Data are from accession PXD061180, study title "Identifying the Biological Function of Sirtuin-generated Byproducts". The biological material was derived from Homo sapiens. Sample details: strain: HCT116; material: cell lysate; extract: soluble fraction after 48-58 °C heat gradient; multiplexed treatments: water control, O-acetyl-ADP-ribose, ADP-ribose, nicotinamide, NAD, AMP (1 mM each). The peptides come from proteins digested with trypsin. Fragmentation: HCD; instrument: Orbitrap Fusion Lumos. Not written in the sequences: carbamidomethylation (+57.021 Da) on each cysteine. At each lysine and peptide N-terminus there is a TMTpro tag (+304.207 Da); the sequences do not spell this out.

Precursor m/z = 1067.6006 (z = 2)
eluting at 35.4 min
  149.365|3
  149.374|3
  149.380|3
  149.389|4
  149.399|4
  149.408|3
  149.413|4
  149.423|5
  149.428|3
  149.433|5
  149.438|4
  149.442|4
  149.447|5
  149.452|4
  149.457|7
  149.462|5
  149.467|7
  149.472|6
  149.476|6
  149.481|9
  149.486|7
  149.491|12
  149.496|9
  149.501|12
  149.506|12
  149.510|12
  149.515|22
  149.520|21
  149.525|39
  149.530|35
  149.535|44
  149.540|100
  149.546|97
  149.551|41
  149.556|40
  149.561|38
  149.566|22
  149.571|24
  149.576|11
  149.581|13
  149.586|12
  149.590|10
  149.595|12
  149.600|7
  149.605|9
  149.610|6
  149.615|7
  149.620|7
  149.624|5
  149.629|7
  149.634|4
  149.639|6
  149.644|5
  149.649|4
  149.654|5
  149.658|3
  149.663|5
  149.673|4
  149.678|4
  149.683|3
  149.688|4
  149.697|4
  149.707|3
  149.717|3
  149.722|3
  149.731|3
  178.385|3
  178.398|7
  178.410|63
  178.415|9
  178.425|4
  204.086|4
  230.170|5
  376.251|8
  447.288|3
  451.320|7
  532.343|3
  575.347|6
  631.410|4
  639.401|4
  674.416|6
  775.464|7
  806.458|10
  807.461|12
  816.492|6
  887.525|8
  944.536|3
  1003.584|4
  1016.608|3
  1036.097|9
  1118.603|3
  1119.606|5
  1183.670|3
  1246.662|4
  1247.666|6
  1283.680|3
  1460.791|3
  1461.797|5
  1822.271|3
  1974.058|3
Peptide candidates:
1. AAQVTIQSSGTFSTK [0.90]
Mods: only the fixed ones
Calculated mass: 2133.1927 Da
Mass error: -2.8 ppm
Source protein: Alpha-2-macroglobulin (A2M, Q7SIH1)
Protein's organism: Bos taurus
Stretches of unproven order: T11-F12, S13-T14
Ion assignments: {"376.251": "b1", "447.288": "b2", "451.320": "y1", "575.347": "b3", "639.401": "y3", "674.416": "b4", "775.464": "b5", "887.525": "y5", "944.536": "y6", "1016.608": "b7", "1118.603": "y8", "1246.662": "y9", "1247.666": "y9 iso1", "1460.791": "y11", "1461.797": "y11 iso1"}
Further peaks fit a co-eluting peptide: GGLVGQAPM(ox)PVPEEK, charge 2, m/z 1067.10; its peaks: b3 532.343, b4 631.410, y4 806.458, b6 816.492